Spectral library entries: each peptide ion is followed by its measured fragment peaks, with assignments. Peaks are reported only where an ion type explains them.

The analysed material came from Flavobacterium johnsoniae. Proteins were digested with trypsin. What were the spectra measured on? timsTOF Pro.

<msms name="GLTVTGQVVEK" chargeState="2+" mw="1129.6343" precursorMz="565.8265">
<peak_mz>272.158 353.219 471.765 474.294 639.346 659.377 742.408 760.417 859.485 960.530</peak_mz>
<rel_int>202 277 206 62 92 558 74 1000 405 270</rel_int>
<label>"b(3)" "b(4)-H2O" "y(9)-H2O^2" "y(4)" "b(7)-H2O" "y(6)" "y(7)-H2O" "y(7)" "y(8)" "y(9)"</label>
</msms>
Confidence: 0.99

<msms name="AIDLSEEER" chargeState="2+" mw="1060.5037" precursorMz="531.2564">
<peak_mz>475.167 562.247 649.277 762.363 860.362 877.389</peak_mz>
<rel_int>60 226 809 426 50 1000</rel_int>
<label>"int(SEEE)" "y(4)" "y(5)" "y(6)" "y(7)-NH3" "y(7)"</label>
</msms>
Confidence: 0.99